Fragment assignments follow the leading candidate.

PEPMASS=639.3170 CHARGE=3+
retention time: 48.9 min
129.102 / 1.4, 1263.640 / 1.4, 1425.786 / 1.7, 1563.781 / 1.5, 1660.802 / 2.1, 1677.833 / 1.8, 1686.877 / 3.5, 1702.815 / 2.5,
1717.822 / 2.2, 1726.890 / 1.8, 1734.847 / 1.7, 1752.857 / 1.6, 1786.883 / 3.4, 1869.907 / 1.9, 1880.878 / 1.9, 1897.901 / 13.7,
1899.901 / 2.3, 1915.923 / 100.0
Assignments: b10 1263.64; b13 1563.78; b14-NH3 1660.80; b14 1677.83; b15-NH3 1717.82; b15 1734.85; y15 1786.88; precursor 1915.92
Hits:
- EIREAFRVFDKDGNGY (90%)
PTMs: none
Elemental formula: C85H126N24O27
Monoisotopic mass: 1914.9224 Da
Precursor error: +3.5 ppm
Share of listed intensity explained: 78%
Bonds covered: 5 of 15
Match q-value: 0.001
Stretches of unproven order: I2-D10, K11-G13

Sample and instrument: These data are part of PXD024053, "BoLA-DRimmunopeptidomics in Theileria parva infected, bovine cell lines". The sample originates from Bos taurus. The experiment did not involve protease digestion of the sample.